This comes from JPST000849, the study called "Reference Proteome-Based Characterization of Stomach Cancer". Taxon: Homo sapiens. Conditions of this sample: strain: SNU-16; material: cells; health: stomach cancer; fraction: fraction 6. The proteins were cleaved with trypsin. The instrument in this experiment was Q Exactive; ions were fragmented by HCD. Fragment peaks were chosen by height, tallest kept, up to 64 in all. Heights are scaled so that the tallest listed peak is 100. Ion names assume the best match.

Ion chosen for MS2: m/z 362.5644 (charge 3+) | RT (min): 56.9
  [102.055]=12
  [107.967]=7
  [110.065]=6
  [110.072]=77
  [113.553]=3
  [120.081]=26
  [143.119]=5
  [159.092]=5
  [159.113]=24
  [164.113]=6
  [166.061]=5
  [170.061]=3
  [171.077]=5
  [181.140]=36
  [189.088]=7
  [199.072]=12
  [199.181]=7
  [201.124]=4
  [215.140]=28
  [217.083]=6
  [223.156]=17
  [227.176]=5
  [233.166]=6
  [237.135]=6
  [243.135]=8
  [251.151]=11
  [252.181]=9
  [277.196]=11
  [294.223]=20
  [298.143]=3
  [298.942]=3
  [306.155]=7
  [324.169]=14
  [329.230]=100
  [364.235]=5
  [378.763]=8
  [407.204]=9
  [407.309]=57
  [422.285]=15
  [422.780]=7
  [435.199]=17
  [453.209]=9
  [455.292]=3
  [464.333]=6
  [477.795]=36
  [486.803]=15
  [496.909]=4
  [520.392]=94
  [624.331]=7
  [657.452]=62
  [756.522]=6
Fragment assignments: y1+ +R[Label:13C(6)] at 181.140 | y2+ +L at 294.223 | y3+ +I at 407.309 | y4+ +I at 520.392 | y5+ +H at 657.452 | y5++ at 329.230 | y6+ +V at 756.522 | y6++ at 378.763 | y7++ +S at 422.285 | y8++ +E at 486.803 | b2+ +LE at 243.135 | y1-NH3+ at 164.113 | y2-NH3+ at 277.196 | y8-H2O++ at 477.795 | a2+ at 215.140 | internal ES-CO at 189.088 | internal ES-H2O at 199.072 | internal II-CO at 199.181 | internal ES at 217.083 | internal HI-CO at 223.156 | internal II at 227.176 | internal VH at 237.135 | internal HI at 251.151 | internal SVH-H2O at 306.155 | internal SVH at 324.169 | internal HII at 364.235 | internal ESVH at 453.209 | imm. E at 102.055 | imm. H at 110.072
Likeliest peptide: LESVHIILR[Label:13C(6)], firm
Mods: a heavy SILAC label on R9 | Calculated mass: 1084.6700 Da | Intensity explained: 81% | Observed mass: 1084.671 Da | Order not shown by the fragments: none